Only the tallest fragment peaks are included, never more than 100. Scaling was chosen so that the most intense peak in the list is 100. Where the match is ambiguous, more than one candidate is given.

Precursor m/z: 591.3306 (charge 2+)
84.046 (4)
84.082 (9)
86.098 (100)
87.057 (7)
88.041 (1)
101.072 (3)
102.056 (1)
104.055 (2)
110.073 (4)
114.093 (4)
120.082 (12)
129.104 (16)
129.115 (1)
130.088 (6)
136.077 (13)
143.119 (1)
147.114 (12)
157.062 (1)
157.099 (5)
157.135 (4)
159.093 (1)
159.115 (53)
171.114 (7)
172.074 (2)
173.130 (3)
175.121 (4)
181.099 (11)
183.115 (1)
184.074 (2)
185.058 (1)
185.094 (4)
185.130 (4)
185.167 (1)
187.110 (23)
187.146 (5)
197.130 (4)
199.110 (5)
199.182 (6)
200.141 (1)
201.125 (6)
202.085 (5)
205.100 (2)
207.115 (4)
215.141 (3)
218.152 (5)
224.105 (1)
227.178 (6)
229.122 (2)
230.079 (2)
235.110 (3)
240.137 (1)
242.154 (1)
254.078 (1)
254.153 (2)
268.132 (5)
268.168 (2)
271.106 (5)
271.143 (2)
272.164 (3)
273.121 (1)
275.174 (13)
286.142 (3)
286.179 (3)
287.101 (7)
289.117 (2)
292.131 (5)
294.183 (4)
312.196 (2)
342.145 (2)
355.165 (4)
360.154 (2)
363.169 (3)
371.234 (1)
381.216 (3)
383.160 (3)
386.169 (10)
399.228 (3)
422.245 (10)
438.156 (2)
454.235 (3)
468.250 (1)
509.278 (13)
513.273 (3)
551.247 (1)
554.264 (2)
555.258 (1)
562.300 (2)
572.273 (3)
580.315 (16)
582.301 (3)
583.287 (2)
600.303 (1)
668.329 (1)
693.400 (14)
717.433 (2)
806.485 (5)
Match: unassigned
Neutral mass: 1180.647 Da

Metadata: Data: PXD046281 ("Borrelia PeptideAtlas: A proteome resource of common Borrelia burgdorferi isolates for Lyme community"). Species: Borreliella burgdorferi. Conditions of this sample: strain: B31; time: stationary phase; method: Q Exactive.